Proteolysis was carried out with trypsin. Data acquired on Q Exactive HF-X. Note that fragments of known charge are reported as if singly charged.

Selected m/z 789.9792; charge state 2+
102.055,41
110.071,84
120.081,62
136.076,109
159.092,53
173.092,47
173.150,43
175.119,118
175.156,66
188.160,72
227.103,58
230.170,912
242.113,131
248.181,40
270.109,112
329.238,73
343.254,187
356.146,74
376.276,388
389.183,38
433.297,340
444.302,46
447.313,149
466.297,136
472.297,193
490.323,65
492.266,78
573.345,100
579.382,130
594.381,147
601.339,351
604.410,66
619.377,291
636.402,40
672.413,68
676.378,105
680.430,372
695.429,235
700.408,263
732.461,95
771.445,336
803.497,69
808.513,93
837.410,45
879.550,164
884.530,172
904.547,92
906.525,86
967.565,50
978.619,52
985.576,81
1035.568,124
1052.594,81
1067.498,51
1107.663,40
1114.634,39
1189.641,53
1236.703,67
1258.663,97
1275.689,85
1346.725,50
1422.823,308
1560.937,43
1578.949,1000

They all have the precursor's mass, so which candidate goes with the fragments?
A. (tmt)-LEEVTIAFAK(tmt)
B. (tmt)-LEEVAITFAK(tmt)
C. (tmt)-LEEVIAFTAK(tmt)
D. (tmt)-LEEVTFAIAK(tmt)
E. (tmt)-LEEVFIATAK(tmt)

B
Matched b and y ions per candidate: 12 for A, 16 for B, 12 for C, 10 for D and 10 for E.

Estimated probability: 0.99
Explained peaks:
y1 376.276
y2 447.313
y3 594.381
y4 695.429
y5 808.513
y6 879.550
y7 978.619
y8 1107.663
y9 1236.703
b1 343.254
b2 472.297
b3 601.339
b4 700.408
b5 771.445
b6 884.530
b7 985.576
b7-H2O 967.565
b8-H2O 1114.634
a2 444.302
a3 573.345
a4 672.413
parent 1578.949
immonium E 102.055
immonium F 120.081
intact tag 230.170